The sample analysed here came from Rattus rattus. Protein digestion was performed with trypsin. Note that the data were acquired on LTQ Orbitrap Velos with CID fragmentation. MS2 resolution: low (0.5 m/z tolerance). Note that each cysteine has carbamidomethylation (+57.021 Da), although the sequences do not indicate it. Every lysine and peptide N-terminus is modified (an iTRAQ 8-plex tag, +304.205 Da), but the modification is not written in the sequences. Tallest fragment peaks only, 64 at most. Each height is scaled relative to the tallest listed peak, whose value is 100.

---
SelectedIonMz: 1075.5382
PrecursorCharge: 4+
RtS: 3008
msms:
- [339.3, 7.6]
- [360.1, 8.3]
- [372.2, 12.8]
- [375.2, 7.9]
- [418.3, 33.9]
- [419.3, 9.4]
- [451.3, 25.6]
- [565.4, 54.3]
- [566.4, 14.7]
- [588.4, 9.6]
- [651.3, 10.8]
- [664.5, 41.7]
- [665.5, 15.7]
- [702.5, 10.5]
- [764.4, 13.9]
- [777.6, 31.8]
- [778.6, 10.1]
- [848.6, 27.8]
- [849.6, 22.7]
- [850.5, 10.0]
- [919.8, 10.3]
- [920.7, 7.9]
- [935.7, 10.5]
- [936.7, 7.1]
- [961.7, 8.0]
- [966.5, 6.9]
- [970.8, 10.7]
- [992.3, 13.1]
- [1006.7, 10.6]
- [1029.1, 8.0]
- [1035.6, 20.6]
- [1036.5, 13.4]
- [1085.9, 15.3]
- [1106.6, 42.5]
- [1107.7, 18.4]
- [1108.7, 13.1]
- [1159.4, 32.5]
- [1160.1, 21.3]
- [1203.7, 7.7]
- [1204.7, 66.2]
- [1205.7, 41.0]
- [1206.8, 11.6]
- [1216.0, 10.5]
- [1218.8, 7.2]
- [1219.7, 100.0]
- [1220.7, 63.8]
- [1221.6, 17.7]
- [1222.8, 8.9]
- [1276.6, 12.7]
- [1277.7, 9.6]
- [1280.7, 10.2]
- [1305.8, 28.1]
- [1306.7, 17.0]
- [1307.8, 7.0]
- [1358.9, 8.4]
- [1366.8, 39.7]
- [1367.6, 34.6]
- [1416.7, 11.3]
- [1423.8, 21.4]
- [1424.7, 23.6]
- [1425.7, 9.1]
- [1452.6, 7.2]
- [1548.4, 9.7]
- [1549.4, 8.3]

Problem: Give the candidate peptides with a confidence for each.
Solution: {"LGLNM(+15.99)GEAIGM(+15.99)STEELFNDEDLDYTPTSAALVNK": "99%"}

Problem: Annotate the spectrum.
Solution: 418.3: b1, 419.3: b1 isotope, 451.3: y1, 565.4: y2, 566.4: y2 isotope, 588.4: b3, 664.5: y3, 665.5: y3 isotope, 702.5: b4, 777.6: y4, 778.6: y4 isotope, 848.6: y5, 1006.7: y7, 1035.6: b7, 1036.5: b7 isotope, 1085.9: y17²⁺, 1106.6: b8, 1107.7: y8, 1108.7: y8 isotope, 1159.4: y18²⁺, 1204.7: y9, 1205.7: y9 isotope, 1216.0: y19²⁺, 1219.7: b9, 1220.7: b9 isotope, 1276.6: b10, 1277.7: b10 isotope, 1305.8: y10, 1306.7: y10 isotope, 1358.9: b22²⁺, 1423.8: b11, 1424.7: b11 isotope, 1548.4: b25²⁺

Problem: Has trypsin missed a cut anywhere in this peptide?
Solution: Count: 0.

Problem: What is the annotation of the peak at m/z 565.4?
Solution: The peak at m/z 565.4 is assigned to y2, which represents the last 2 residues (NK), charge 1+.